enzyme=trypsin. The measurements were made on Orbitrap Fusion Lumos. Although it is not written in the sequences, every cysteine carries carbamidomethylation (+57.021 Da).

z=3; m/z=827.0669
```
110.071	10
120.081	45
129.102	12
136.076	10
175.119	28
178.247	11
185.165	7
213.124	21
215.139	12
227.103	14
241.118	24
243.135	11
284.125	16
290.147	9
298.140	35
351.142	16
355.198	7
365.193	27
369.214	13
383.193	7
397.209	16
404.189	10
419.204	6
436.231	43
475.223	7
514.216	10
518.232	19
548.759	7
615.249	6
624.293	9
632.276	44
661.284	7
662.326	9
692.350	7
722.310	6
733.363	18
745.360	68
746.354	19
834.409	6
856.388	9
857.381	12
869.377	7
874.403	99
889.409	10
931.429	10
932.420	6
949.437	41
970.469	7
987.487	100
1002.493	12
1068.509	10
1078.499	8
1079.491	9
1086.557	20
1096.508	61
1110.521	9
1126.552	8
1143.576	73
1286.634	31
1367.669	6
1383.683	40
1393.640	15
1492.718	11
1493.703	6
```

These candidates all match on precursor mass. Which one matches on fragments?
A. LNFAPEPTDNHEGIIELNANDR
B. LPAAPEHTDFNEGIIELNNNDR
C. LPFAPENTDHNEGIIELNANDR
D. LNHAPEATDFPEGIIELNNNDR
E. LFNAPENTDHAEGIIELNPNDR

The peptide is LNHAPEATDFPEGIIELNNNDR (D).

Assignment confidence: almost certain
Ions assigned: y8+ = 987.487, y7+ = 874.403, y6+ = 745.360, b10+ = 1096.508, immonium F = 120.081, y5+ = 632.276, b4+ = 436.231, b9+ = 949.437, y12+ = 1383.683, internal APE = 298.140, y11+ = 1286.634, y1+ = 175.119, b3+ = 365.193, y4+ = 518.232, b7+ = 733.363, internal PEGI = 397.209, internal PEG = 284.125, internal PE = 227.103, y7-NH3+ = 857.381, internal IE-CO = 215.139, internal IE = 243.135, b14+ = 1492.718, a10+ = 1068.509, y3+ = 404.189, internal PEATD = 514.216, b9-H2O+ = 931.429, immonium H = 110.071, y2+ = 290.147, b6+ = 662.326, y7-H2O+ = 856.388, b10-H2O+ = 1078.499, b10++ = 548.759, y8-NH3+ = 970.469, y12++ = 692.350, b9++ = 475.223, internal PEATDF = 661.284, b9-NH3+ = 932.420, b4-NH3+ = 419.204, b8+ = 834.409, y5-NH3+ = 615.249